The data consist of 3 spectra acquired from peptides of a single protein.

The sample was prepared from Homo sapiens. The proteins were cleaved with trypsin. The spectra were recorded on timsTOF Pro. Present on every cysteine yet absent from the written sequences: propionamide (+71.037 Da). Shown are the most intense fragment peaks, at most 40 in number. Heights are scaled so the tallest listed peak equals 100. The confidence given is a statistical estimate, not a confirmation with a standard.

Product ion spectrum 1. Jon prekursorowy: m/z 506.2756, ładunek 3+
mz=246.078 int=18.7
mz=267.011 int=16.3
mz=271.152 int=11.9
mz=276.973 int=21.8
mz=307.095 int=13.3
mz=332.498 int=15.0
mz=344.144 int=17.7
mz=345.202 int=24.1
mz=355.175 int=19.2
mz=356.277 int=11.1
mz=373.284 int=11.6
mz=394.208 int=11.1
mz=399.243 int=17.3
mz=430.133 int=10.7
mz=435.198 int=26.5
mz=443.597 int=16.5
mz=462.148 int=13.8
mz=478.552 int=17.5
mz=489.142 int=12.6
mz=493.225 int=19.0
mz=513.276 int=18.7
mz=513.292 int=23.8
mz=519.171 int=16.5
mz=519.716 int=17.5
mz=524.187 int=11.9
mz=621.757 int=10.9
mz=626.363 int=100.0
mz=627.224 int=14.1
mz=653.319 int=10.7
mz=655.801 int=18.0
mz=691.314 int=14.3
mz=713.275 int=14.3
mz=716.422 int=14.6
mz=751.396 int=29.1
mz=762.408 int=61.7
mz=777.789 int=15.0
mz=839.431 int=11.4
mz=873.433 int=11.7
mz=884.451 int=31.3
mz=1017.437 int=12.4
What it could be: {"NRELLEEMEILK": "99%"}
Annotation: 373.28 y3, 762.41 y6, 271.15 b2, 513.28 b4, 626.36 b5, 884.45 b7, 873.43 y7-18

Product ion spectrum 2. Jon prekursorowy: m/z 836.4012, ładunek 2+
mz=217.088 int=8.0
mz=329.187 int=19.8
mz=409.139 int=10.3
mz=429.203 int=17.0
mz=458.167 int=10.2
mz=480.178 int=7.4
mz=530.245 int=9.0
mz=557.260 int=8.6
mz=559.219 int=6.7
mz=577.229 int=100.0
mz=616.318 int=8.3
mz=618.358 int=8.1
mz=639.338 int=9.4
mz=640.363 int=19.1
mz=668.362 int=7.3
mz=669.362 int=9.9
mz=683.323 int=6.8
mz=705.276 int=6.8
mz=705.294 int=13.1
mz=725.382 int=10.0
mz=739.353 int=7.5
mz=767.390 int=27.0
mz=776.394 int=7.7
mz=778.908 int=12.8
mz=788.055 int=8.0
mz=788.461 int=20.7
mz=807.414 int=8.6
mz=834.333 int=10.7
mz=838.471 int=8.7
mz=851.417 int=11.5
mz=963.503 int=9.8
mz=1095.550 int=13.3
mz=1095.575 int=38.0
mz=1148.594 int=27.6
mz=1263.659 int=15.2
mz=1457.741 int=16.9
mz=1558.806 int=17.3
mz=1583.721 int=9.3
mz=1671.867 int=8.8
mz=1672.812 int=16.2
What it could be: {"SQLPLEGLEQPACDT": "99%"}
Annotation: 409.14 y3, 480.18 y4, 577.23 y5, 705.29 y6, 834.33 y7, 329.19 b3, 668.36 b6, 725.38 b7, 838.47 b8, 1095.58 b10, 1263.66 b12, 559.22 y5-18, 429.20 internal EGLE, 639.34 internal PLEGLE

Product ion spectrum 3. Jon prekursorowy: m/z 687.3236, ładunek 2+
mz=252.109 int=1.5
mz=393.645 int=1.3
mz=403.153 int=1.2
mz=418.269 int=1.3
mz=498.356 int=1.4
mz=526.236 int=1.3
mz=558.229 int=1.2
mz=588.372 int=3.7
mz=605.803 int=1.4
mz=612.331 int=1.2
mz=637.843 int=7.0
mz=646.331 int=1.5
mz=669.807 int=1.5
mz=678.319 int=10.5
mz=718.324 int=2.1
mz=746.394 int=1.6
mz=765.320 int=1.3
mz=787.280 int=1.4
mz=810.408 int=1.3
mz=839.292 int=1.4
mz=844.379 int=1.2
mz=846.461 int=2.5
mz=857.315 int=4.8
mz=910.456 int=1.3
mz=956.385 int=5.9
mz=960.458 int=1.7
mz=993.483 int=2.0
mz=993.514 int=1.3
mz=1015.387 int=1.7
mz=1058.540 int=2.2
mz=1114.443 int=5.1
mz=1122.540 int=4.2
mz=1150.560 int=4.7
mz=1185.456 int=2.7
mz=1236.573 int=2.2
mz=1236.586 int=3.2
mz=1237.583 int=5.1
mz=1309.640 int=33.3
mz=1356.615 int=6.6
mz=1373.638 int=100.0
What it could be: {"HNEM(ox)EEAVGTIK": "99%"}
Annotation: 418.27 y4, 588.37 y6, 846.46 y8, 993.48 y9, 1122.54 y10, 1236.57 y11, 252.11 b2, 393.65 b6^2, 857.32 b7, 956.39 b8, 1114.44 b10, 1058.54 y10-64, 839.29 b7-18, 678.32 precursor-18^2, 1373.64 precursor

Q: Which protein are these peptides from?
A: Serine/threonine-protein kinase MRCK beta (CDC42BPB, Q9Y5S2).